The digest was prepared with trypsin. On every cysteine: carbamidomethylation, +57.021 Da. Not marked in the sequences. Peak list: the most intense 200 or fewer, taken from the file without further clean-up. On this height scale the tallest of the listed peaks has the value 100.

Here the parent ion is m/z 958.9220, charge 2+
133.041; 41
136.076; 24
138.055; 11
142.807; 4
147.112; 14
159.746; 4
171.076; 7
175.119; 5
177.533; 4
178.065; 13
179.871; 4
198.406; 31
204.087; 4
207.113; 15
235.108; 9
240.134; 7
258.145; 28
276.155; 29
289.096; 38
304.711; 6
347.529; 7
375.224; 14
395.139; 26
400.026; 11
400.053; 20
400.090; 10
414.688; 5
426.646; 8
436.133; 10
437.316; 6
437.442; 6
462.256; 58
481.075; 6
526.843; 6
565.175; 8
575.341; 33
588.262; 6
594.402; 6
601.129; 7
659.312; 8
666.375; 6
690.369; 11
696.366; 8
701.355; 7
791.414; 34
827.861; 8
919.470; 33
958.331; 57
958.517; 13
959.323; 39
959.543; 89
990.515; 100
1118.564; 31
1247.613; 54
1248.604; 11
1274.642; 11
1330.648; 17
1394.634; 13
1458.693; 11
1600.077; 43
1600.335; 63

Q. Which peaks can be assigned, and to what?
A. 147.112 = y1, 276.155 = y2, 375.224 = y3, 462.256 = y4, 575.341 = y5, 690.369 = y6, 791.414 = y7, 919.470 = y8, 990.515 = y9, 1118.564 = y10, 1247.613 = y11, 1394.634 = y12, 235.108 = b2, 395.139 = b3, 258.145 = y2-H2O, 1330.648 = y12-CH4SO, 207.113 = a2, 289.096 = CQ internal, 436.133 = CQM[Oxidation] internal, 565.175 = CQM[Oxidation]E internal, 133.041 = immonium C(cam), 136.076 = immonium Y

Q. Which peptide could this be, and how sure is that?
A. AYCQM[Oxidation]EQAQTDLSVEK (near certain, 99%)

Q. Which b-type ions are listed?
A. b2 and b3.

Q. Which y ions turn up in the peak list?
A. y1, y2, y3, y4, y5, y6, y7, y8, y9, y10, y11 and y12.

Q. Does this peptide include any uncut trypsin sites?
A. No missed cleavages.

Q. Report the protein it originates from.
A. Paramyosin (A0A3Q0KFC9), residues 1767 to 1782; the same sequence is also encoded elsewhere (other genes: 1).